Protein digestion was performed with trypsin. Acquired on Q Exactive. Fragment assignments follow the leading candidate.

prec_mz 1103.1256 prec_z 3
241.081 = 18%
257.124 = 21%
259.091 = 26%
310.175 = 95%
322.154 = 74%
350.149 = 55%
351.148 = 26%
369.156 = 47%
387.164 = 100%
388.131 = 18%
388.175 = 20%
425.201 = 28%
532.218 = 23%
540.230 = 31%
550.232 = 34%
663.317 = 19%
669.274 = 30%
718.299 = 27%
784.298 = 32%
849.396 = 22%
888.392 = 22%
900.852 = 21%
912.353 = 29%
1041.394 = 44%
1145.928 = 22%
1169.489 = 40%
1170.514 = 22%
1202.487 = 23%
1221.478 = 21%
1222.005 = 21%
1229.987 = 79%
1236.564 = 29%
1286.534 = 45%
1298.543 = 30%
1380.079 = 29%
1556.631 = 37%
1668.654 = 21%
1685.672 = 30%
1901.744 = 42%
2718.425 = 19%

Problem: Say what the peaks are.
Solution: 241.081 [int. EE-H2O], 259.091 [int. EE], 310.175 [y2+], 322.154 [int. WY-CO], 350.149 [int. WY], 369.156 [b3-H2O+], 387.164 [b3+], 425.201 [y3+], 532.218 [b4-H2O+], 540.230 [y4+], 550.232 [b4+], 669.274 [y5+], 718.299 [b5-H2O+], 784.298 [y6+], 849.396 [b6+], 888.392 [b7-H2O+], 900.852 [y14++], 912.353 [y7+], 1041.394 [y8+], 1169.489 [y9+], 1221.478 [y20-NH3++], 1229.987 [y20++], 1286.534 [y21++], 1298.543 [y10+], 1556.631 [y12+], 1668.654 [y13-NH3+], 1685.672 [y13+], 1901.744 [y15+]

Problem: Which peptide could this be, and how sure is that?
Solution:
#1 EAWYWLGLEEETDEEEEKEQDEDDYK | secure